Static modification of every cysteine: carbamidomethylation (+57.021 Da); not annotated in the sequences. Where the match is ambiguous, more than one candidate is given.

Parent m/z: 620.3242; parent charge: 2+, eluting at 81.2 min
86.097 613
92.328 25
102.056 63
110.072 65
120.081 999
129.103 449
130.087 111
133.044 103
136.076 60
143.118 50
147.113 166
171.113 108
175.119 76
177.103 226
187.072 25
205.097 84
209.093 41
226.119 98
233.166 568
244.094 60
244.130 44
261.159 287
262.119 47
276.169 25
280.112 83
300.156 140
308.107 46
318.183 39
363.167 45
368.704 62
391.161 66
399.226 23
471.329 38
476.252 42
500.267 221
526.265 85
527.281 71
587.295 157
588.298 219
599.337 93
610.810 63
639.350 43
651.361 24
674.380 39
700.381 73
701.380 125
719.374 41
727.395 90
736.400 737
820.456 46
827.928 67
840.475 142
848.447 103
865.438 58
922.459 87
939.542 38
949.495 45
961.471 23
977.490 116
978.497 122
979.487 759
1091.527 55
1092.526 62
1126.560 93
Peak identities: y1 +R = 175.119 | y2 +T = 276.169 | y4 +SY = 526.265 | y5 +L = 639.350 | y6 +P = 736.400 | y6 2+ = 368.704 | y7 +E = 865.438 | y8 +G = 922.459 | y9 +G = 979.487 | y10 +F = 1126.560 | b2 +LF = 261.159 | b3 +G = 318.183 | y6-NH3 = 719.374 | y9-H2O = 961.471 | a2 = 233.166 | internal FG-CO = 177.103 | internal GE = 187.072 | internal FG = 205.097 | internal GGE = 244.094 | internal FGG = 262.119 | internal FGGE = 391.161 | imm. L/I = 86.097 | imm. E = 102.056 | imm. F = 120.081 | imm. Y = 136.076
Peptide matches: {"LFGGEPLSYTR": "99%"}
PTMs: none | Molecular formula: C57H86N14O17 | Calculated monoisotopic mass: 1238.6295 Da | Precursor mass error: +3.5 ppm | Intensity explained: 59% | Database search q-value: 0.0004 | Protein match: Transferrin receptor protein 1 (Tfrc, Q62351) | Residues: 12-22 | Protein's organism: Mus musculus | Specificity: one end was not made by the enzyme | Order taken from the database: S8-Y9

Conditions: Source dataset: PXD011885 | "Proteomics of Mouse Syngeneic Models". This sample is of Mus musculus origin. Protease for the digest: trypsin. Acquisition: HCD on Q Exactive.